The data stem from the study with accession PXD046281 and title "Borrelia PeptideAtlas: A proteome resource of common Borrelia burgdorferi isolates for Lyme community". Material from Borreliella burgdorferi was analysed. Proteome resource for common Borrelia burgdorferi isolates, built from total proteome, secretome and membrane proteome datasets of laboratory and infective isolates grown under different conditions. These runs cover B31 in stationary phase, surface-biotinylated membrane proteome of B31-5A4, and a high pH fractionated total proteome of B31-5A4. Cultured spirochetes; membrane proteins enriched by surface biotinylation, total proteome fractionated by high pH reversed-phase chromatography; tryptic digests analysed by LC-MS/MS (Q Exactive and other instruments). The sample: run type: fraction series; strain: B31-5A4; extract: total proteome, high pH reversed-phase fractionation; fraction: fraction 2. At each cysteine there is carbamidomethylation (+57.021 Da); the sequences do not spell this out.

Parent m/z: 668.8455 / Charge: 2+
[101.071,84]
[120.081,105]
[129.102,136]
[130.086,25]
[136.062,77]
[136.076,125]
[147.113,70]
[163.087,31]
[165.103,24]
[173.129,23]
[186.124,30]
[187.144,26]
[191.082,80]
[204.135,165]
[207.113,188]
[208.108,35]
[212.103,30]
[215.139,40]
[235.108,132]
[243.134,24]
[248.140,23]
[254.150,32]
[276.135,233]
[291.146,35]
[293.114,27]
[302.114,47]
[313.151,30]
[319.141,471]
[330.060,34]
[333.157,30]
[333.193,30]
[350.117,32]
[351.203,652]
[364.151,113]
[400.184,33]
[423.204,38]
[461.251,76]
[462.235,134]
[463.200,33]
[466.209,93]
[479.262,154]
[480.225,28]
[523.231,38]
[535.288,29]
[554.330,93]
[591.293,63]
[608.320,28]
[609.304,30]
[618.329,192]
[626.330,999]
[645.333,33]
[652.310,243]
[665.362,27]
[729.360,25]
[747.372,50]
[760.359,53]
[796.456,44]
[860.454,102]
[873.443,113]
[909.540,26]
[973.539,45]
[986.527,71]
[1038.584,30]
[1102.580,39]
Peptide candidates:
#1 AYEILEPM[+15.9949]LNK - 99%
Theoretical neutral mass: 1335.6744 Da; Precursor error: +1.5 ppm; Observed mass: 1335.676 Da; Order taken from the database: A1-Y2, P7-N10
What each peak is: 147.113 is y1, 618.329 is y5, 747.372 is y6, 860.454 is y7, 973.539 is y8, 1102.580 is y9, 235.108 is b2, 364.151 is b3, 129.102 is y1-18, 130.086 is y1-17, 554.330 is y5-64, 729.360 is y6-18, 796.456 is y7-64, 909.540 is y8-64, 1038.584 is y9-64, 207.113 is a2, 136.076 is imm(Y)